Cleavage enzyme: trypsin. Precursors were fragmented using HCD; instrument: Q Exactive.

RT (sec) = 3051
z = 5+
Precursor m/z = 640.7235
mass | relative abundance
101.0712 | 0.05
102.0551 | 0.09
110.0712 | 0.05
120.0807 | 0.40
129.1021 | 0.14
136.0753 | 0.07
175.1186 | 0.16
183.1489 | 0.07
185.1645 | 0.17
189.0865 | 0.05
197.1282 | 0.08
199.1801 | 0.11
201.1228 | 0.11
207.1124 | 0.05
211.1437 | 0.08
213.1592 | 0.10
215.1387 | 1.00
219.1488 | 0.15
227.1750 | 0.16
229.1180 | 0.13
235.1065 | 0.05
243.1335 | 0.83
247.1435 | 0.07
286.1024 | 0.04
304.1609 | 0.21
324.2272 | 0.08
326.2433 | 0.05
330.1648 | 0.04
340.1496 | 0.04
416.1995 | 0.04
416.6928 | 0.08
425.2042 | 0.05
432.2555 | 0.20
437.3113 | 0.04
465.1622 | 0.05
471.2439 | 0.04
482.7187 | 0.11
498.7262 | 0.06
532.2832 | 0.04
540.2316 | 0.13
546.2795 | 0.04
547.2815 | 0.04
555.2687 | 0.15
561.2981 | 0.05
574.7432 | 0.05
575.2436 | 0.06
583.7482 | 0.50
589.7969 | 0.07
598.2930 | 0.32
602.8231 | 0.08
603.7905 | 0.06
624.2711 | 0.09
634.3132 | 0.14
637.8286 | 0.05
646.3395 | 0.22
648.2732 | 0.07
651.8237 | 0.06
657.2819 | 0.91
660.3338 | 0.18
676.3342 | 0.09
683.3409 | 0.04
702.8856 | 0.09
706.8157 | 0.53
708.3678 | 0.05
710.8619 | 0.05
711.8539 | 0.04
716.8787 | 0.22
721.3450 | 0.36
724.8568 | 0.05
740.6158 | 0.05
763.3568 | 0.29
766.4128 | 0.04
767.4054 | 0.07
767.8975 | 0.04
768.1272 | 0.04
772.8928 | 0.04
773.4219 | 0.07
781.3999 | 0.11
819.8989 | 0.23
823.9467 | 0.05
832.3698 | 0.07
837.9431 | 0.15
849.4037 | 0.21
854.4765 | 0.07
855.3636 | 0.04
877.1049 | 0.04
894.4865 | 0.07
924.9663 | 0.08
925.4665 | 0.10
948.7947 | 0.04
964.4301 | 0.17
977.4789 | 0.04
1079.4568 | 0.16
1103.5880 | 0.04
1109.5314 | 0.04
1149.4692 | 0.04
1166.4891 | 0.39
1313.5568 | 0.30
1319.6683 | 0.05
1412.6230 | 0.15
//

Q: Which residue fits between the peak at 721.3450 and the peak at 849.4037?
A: The interval measures 128.0587 and matches glutamine (Q), residue mass 128.0586.

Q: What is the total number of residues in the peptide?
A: Peptide length = 28 residues.

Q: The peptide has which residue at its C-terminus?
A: It is arginine (R).

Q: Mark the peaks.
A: 175.1186 is y1 | 304.1609 is y2 | 432.2555 is y3 | 547.2815 is y4 | 634.3132 is y5 | 721.3450 is y6 | 849.4037 is y7 | 425.2042 is y7^2 | 964.4301 is y8 | 482.7187 is y8^2 | 1079.4568 is y9 | 540.2316 is y9^2 | 1166.4891 is y10 | 583.7482 is y10^2 | 1313.5568 is y11 | 657.2819 is y11^2 | 1412.6230 is y12 | 706.8157 is y12^2 | 763.3568 is y13^2 | 819.8989 is y14^2 | 924.9663 is y16^2 | 948.7947 is y25^3 | 243.1335 is b2 | 471.2439 is b4 | 676.3342 is b12^2 | 724.8568 is b13^2 | 781.3999 is b14^2 | 837.9431 is b15^2 | 894.4865 is b16^2 | 832.3698 is y7-17 | 416.1995 is y7-18^2 | 416.6928 is y7-17^2 | 1149.4692 is y10-17 | 574.7432 is y10-18^2 | 648.2732 is y11-18^2 | 772.8928 is b14-17^2 | 215.1387 is a2 | 183.1489 is internal PL-28 | 185.1645 is internal IV-28 | 189.0865 is internal TS | 199.1801 is internal LL-28 | 201.1228 is internal ID-28 | 207.1124 is internal FS-28 | 211.1437 is internal PL | 213.1592 is internal IV | 219.1488 is internal VF-28 | 227.1750 is internal LL | 229.1180 is internal ID | 235.1065 is internal FS | 247.1435 is internal VF | 324.2272 is internal PLL | 326.2433 is internal LIV | 330.1648 is internal IDT | 437.3113 is internal PLLI | 465.1622 is internal FSDD | 101.0712 is immonium Q | 102.0551 is immonium E | 110.0712 is immonium H | 120.0807 is immonium F | 575.2436 is y10-18^2 isotope | 925.4665 is y16^2 isotope

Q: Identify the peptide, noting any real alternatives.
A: LEIDTSAQNKHNPLLIVFSDDQSSDKER
Confidence in the match: 99%

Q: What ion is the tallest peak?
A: m/z 215.1387 is assigned as a2, that is, the first 2 residues (LE), charge 1+, minus CO.